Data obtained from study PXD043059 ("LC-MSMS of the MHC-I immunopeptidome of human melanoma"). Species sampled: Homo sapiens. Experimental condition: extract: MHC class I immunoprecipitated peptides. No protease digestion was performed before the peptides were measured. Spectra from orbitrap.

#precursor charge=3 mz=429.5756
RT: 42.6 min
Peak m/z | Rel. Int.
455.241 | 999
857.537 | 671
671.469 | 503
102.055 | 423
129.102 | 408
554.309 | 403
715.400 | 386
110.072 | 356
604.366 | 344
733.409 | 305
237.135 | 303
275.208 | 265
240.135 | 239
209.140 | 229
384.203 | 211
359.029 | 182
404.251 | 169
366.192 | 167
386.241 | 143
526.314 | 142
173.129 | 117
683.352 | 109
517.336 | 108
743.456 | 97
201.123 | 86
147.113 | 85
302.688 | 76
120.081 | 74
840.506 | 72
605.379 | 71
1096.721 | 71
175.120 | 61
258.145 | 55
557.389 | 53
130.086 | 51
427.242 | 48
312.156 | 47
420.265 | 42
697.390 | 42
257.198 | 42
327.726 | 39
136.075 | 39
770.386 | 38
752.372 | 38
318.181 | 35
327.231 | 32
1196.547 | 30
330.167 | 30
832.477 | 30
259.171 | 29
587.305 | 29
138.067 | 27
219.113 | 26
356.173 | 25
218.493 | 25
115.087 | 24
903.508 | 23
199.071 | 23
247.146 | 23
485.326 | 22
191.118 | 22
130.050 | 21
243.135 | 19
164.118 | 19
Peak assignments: 147.113 = y1 | 275.208 = y2 | 404.251 = y3 | 517.336 = y4 | 259.171 = y4²⁺ | 604.366 = y5 | 302.688 = y5²⁺ | 733.409 = y6 | 832.477 = y7 | 903.508 = y8 | 237.135 = b2 | 384.203 = b3 | 455.241 = b4 | 554.309 = b5 | 683.352 = b6 | 770.386 = b7 | 129.102 = y1-H2O | 130.086 = y1-NH3 | 257.198 = y2-H2O | 386.241 = y3-H2O | 715.400 = y6-H2O | 366.192 = b3-H2O | 752.372 = b7-H2O | 209.140 = a2 | 427.242 = a4 | 526.314 = a5 | 173.129 = internal-SI-CO | 191.118 = internal-FA-CO | 201.123 = internal-SI | 219.113 = internal-FA | 240.135 = internal-EK-H2O | 243.135 = internal-IE | 247.146 = internal-VF | 258.145 = internal-EK | 312.156 = internal-ESI-H2O | 318.181 = internal-VFA | 330.167 = internal-ESI | 102.055 = Imm-E | 110.072 = Imm-H | 120.081 = Imm-F
Possible peptides:
  HVFAVESIEKK - secure
Modified residues: none
Formula: C59H95N15O17
Precursor mass error: +1.5 ppm
Cleavages seen: 9 of 10
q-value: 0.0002
Protein: E3 SUMO-protein ligase CBX4 (CBX4, O00257)
Species: Homo sapiens